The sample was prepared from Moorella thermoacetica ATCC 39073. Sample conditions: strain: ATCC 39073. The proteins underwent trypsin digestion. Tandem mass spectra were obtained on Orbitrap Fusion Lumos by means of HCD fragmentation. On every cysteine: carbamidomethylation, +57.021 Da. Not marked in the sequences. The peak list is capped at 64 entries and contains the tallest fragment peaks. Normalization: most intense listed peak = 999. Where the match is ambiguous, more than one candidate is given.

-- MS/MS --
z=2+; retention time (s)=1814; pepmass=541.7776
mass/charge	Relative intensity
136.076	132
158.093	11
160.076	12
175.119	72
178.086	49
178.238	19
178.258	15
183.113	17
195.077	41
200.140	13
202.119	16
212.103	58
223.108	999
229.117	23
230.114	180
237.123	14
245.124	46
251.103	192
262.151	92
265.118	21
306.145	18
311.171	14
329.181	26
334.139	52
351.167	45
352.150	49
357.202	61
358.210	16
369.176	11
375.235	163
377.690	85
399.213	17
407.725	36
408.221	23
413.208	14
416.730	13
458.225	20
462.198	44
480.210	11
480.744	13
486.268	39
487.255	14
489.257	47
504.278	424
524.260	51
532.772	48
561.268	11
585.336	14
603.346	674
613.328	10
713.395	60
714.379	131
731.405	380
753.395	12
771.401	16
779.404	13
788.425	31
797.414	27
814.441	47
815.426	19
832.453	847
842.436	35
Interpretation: SYTQVEISR
Estimated probability: 99%
Mods: none
Chemical formula: C46H75N13O17
Error: +0.2 ppm
Share of listed intensity explained: 90%
Backbone bonds with an ion: 7 of 8
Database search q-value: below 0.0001
Observed mass: 1081.541 Da
Annotated peaks:
175.119 → y1
262.151 → y2
375.235 → y3
504.278 → y4
603.346 → y5
731.405 → y6
832.453 → y7
416.730 → y7(2+)
251.103 → b2
352.150 → b3
480.210 → b4
158.093 → y1-NH3
245.124 → y2-NH3
358.210 → y3-NH3
486.268 → y4-H2O
487.255 → y4-NH3
585.336 → y5-H2O
713.395 → y6-H2O
714.379 → y6-NH3
357.202 → y6-H2O(2+)
814.441 → y7-H2O
815.426 → y7-NH3
407.725 → y7-H2O(2+)
408.221 → y7-NH3(2+)
489.257 → y8-H2O(2+)
334.139 → b3-H2O
462.198 → b4-H2O
561.268 → b5-H2O
223.108 → a2
532.772 → precursor-H2O(2+)
202.119 → int TQ-CO
212.103 → int TQ-H2O
229.117 → int VE
230.114 → int TQ
237.123 → int YT-CO
265.118 → int YT
311.171 → int TQV-H2O
329.181 → int TQV
458.225 → int TQVE
136.076 → Imm-Y